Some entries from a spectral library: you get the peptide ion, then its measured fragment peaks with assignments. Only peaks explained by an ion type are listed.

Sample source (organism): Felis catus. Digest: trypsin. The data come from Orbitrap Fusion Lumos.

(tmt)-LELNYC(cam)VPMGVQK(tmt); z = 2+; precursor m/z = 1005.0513
> [230.17, 719] (intact tag)
> [315.26, 173] (a1)
> [343.25, 264] (b1)
> [376.28, 314] (y1)
> [444.30, 104] (a2)
> [472.30, 418] (b2)
> [487.31, 79] (y2-NH3)
> [504.33, 236] (y2)
> [585.38, 167] (b3)
> [660.42, 191] (y4)
> [671.43, 70] (a4)
> [699.42, 354] (b4)
> [834.49, 118] (a5)
> [862.48, 304] (b5)
> [888.52, 1000] (y6)
> [987.58, 213] (y7)
> [994.52, 200] (a6)
> [996.54, 164] (p-NH3(2+))
> [1022.51, 436] (b6)
> [1093.59, 113] (a7)
> [1121.59, 251] (b7)
> [1147.61, 172] (y8)
> [1310.67, 119] (y9)
Match confidence: 99%